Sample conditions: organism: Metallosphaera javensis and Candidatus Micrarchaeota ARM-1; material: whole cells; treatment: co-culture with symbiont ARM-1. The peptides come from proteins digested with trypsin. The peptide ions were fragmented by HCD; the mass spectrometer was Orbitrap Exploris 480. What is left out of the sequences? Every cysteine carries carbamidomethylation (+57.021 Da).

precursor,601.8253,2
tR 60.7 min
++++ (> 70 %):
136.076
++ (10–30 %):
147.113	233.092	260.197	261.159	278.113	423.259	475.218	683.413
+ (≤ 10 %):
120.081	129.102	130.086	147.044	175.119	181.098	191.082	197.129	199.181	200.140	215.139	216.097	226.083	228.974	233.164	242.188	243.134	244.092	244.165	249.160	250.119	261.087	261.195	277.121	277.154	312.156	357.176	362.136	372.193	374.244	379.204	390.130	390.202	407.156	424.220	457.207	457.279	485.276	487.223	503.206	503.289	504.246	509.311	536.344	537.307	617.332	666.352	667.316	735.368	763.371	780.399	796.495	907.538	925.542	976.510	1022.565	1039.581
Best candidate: YNEIFLYIK
Chance of being right: 0.99
PTMs: none
Formula: C60H87N11O15
Calculated monoisotopic mass: 1201.6383 Da
Mass error: -1.9 ppm
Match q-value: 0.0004
Neutral mass: 1201.636 Da
Order taken from the database: none
Fragment assignments:
147.113	y1
260.197	y2
423.259	y3
536.344	y4
683.413	y5
796.495	y6
925.542	y7
1039.581	y8
278.113	b2
407.156	b3
780.399	b6
129.102	y1-18
130.086	y1-17
242.188	y2-18
1022.565	y8-17
261.087	b2-17
390.130	b3-17
763.371	b6-17
250.119	a2
215.139	internal EI-28
216.097	internal NE-28
226.083	internal NE-18
233.164	internal IF-28
243.134	internal EI
244.092	internal NE
249.160	internal LY-28
261.159	internal IF
277.154	internal LY
357.176	internal NEI
372.193	internal EIF-18
374.244	internal IFL
390.202	internal EIF
424.220	internal FLY
503.289	internal EIFL
504.246	internal NEIF
537.307	internal IFLY
120.081	Imm-F
136.076	Imm-Y